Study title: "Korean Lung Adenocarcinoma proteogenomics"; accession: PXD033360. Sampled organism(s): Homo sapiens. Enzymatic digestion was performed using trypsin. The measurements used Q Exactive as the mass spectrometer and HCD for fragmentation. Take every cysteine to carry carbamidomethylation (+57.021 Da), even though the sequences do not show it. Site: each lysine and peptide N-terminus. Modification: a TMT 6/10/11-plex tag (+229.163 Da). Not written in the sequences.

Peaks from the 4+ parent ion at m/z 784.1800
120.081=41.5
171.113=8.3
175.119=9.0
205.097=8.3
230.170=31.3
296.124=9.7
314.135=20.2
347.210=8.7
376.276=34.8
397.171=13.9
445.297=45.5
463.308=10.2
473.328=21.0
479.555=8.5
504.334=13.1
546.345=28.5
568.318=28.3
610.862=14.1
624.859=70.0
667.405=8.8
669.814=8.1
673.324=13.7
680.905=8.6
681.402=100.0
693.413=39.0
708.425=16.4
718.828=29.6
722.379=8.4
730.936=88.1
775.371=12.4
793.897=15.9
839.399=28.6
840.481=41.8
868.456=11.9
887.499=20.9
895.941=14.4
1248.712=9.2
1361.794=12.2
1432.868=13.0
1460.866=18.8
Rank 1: FNRPFLMIIVPTDTQNIFFM[Oxidation]SK (prob. 90%)
Modifications: oxidation on M20 | Calculated mass: 3132.6910 Da | Intensity explained: 70% | From protein: Alpha-1-antichymotrypsin (SERPINA3, P01011) | Protein's organism: Homo sapiens | Measured neutral mass: 3132.691 Da
Fragment assignments:
120.081=41.5 immonium F
171.113=8.3 ?
175.119=9.0 ?
205.097=8.3 ?
230.170=31.3 whole tag
296.124=9.7 internal PTD-H2O
314.135=20.2 internal PTD
347.210=8.7 ?
376.276=34.8 y1
397.171=13.9 ?
445.297=45.5 y2-H2O
463.308=10.2 y2
473.328=21.0 ?
479.555=8.5 ?
504.334=13.1 ?
546.345=28.5 y3-CH4SO
568.318=28.3 b7++
610.862=14.1 ?
624.859=70.0 b8++
667.405=8.8 ?
669.814=8.1 ?
673.324=13.7 ?
680.905=8.6 ?
681.402=100.0 b9++
693.413=39.0 y4-CH4SO
708.425=16.4 ?
718.828=29.6 ?
722.379=8.4 ?
730.936=88.1 b10++
775.371=12.4 ?
793.897=15.9 ?
839.399=28.6 ?
840.481=41.8 y5-CH4SO
868.456=11.9 ?
887.499=20.9 b13++
895.941=14.4 ?
1248.712=9.2 b8
1361.794=12.2 b9
1432.868=13.0 a10
1460.866=18.8 b10